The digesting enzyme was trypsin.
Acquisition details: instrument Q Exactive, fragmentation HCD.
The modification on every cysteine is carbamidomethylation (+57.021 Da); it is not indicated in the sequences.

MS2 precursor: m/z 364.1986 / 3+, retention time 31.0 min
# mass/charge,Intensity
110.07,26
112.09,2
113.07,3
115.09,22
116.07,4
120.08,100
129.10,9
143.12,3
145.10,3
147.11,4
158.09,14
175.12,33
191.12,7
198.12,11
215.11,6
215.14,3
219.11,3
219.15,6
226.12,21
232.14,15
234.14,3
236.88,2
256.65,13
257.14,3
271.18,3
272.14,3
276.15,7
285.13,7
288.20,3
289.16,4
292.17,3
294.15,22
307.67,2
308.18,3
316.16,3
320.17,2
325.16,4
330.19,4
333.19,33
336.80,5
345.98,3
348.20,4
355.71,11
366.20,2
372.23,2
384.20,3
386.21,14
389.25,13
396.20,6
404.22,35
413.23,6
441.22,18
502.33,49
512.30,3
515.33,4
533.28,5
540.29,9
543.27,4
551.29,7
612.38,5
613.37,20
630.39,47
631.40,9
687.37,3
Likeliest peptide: GVHFVFATGR
Match confidence: 99%
Mods: none
Elemental formula: C51H75N15O12
Bonds covered: 7 of 9
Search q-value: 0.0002
Observed mass: 1089.574 Da
Order not shown by the fragments: G1-H3
Peak assignments: {"immonium F": 120.08, "y4": 404.22, "y3": 333.19, "y1": 175.12, "immonium H": 110.07, "b3": 294.15, "b4": 441.22, "y2": 232.14, "y4-H2O": 386.21, "y1-NH3": 158.09, "a2": 129.10, "b5": 540.29, "y5": 551.29, "y5++": 276.15, "int(HF)": 285.13, "int(FA-CO)": 191.12, "y2-NH3": 215.11, "a4": 413.23, "y5-H2O": 533.28, "int(VHF)": 384.20, "int(HF-CO)": 257.14, "int(FA)": 219.11, "b6": 687.37, "y3-NH3": 316.16, "immonium R-NH3": 112.09}